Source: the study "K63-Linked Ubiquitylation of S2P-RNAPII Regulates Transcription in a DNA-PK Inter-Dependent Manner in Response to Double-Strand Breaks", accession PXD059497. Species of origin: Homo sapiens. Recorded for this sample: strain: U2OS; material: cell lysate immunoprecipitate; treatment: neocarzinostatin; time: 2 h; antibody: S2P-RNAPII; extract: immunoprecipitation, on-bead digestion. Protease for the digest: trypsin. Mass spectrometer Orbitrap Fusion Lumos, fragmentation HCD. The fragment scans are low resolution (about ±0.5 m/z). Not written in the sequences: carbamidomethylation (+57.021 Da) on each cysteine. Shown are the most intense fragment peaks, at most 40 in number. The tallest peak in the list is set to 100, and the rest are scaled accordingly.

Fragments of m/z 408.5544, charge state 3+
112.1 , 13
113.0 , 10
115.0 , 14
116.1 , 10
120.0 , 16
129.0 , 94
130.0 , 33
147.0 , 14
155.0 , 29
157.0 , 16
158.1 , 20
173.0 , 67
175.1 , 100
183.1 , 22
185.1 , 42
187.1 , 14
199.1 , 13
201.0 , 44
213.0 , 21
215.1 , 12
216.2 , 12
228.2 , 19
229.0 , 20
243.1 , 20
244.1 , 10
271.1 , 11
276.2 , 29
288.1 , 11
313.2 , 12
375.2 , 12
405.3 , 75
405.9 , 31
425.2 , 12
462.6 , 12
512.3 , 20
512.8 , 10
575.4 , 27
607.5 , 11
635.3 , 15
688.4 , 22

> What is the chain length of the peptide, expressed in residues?
Residue count: 10.

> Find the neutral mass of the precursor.
The m/z less the proton mass (1.00728), all multiplied by 3, is 1222.641 Da.

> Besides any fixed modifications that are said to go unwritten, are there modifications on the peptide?
Nope.

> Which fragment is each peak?
175.1 [y1 +R]; 425.2 [y3 +LH]; 405.3 [y6 2+ +LRD]; 462.6 [y7 2+ +D]; 512.3 [y8 2+ +V]; 201.0 [b2 +AE]; 158.1 [y1-NH3]; 183.1 [b2-H2O]; 173.0 [a2]; 157.0 [y1-H2O or y2 2+]

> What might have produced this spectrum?
* AEVDLRDLHR (almost certain)

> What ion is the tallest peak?
The identity of the m/z 175.1 peak is y1: the last residue (R), charge 1+.

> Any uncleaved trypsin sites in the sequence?
The chain stayed uncut after R6, which makes 1.

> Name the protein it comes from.
Rab11 family-interacting protein 1 (RAB11FIP1, Q6WKZ4), residues 107 to 116.